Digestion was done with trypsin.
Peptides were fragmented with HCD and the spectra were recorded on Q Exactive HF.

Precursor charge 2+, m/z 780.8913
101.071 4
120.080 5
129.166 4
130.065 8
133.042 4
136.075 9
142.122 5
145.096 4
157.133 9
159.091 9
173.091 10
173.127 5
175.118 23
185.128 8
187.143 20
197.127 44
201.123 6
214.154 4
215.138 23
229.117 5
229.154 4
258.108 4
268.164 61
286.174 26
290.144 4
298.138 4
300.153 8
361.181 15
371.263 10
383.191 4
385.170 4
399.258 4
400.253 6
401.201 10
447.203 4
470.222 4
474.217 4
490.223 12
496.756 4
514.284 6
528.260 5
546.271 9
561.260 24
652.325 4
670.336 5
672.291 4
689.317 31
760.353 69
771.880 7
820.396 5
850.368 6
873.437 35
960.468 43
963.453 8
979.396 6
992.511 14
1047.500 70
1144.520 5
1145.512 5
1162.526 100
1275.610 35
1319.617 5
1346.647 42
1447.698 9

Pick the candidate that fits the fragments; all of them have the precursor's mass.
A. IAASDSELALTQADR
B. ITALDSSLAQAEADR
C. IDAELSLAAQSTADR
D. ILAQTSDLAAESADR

Candidate B. The b and y ion matches total 5 for A, 18 for B, 6 for C and 5 for D.

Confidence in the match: 99%
Explained peaks:
y(1)	175.12
y(2)	290.14
y(3)	361.18
y(4)	490.22
y(5)	561.26
y(6)	689.32
y(7)	760.35
y(8)	873.44
y(9)	960.47
y(10)	1047.50
y(11)	1162.53
y(12)	1275.61
y(13)	1346.65
y(14)	1447.70
b(2)	215.14
b(3)	286.17
b(4)	399.26
b(5)	514.28
y(6)-17	672.29
y(11)-18	1144.52
b(2)-18	197.13
b(3)-18	268.16
b(7)-18	670.34
a(2)	187.14
a(4)	371.26
precursor-18^2	771.88
int. TA-28	145.10
int. AL-28	157.13
int. TA	173.09
int. SL-28	173.13
int. AL	185.13
int. SL	201.12
int. LD	229.12
int. ALD	300.15
int. TALD	401.20
imm(Q)	101.07